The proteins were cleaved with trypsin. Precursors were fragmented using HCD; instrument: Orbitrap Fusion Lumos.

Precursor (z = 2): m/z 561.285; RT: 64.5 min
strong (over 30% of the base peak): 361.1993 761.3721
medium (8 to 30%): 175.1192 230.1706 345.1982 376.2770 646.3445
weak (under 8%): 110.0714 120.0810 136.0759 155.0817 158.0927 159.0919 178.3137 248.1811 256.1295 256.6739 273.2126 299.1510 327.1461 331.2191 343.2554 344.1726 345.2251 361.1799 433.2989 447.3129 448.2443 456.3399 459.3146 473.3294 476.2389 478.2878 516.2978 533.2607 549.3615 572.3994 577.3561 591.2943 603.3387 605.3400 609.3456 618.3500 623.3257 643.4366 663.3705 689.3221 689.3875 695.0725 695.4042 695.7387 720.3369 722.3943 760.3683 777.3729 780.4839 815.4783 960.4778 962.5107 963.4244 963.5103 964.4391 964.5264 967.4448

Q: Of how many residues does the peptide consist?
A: 7 residues in total.

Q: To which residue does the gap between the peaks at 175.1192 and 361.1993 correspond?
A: The spacing comes out at 186.0801. That corresponds to tryptophan (W), residue mass 186.0793.

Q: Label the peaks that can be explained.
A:
y1	175.1192
y2	361.1993
y6	777.3729
b1	345.1982
b2	476.2389
b3	533.2607
b4	646.3445
b5	761.3721
y1-NH3	158.0927
y2-NH3	344.1726
a2	448.2443
a4	618.3500
imm(W)	159.0919
cleaved tag	230.1706

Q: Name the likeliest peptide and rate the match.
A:
1) [+229.1629]-DMGLDWR	very likely, 95%

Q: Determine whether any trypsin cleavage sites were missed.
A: Zero.